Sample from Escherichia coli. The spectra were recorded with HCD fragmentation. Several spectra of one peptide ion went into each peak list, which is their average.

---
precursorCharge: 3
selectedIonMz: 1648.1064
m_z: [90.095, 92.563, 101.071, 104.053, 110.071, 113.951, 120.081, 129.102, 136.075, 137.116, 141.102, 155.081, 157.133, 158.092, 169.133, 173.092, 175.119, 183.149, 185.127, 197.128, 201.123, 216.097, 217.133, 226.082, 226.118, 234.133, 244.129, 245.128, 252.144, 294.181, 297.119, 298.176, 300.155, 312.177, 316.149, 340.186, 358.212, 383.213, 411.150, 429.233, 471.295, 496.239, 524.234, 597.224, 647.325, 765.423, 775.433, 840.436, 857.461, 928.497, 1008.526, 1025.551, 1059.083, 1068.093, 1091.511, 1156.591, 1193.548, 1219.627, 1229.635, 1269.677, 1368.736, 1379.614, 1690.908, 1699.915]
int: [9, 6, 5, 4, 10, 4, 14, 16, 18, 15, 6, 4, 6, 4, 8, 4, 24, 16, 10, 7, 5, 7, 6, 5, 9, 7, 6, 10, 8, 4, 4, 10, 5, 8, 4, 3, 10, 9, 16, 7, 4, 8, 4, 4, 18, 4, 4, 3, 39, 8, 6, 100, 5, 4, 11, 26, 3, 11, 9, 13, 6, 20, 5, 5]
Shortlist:
  Q(-17.03)SPDINQGVDRADPLEQGAGDQGLMFGYATNETDVLMPAPITYAHR, 90%
Mods: cyclisation to pyroglutamate on Q1
Formula: C213H325N59O73S2
Calculated mass: 4941.2974 Da
Explained intensity: 64%
Cleavages seen: 14 of 45
From protein: S-adenosylmethionine synthase (metK, P0A817)
Residues: 99-144
Taxon: Escherichia coli
Residues the ladder does not order: Q1-D4, N6-R11, A12-D13, P14-D34, P40-I41, T42-Y43
Assignments: [(1025.551, "y9"), (857.461, "y7"), (1156.591, "y10"), (175.119, "y1"), (1379.614, "b13"), (136.075, "immonium Y"), (647.325, "y5"), (411.150, "b4"), (120.081, "immonium F"), (1269.677, "y11"), (245.128, "LM internal"), (110.071, "immonium H"), (383.213, "y3"), (312.177, "y2"), (496.239, "a5"), (928.497, "y8"), (216.097, "TN internal"), (429.233, "y7²⁺"), (217.133, "LM-CO internal"), (1008.526, "y9-NH3"), (1368.736, "y12"), (101.071, "immonium Q"), (524.234, "b5"), (104.053, "immonium M"), (316.149, "TDV internal"), (173.092, "AT internal"), (155.081, "AT-H2O internal"), (158.092, "y1-NH3"), (840.436, "y7-NH3"), (1193.548, "b11"), (340.186, "PLE internal")]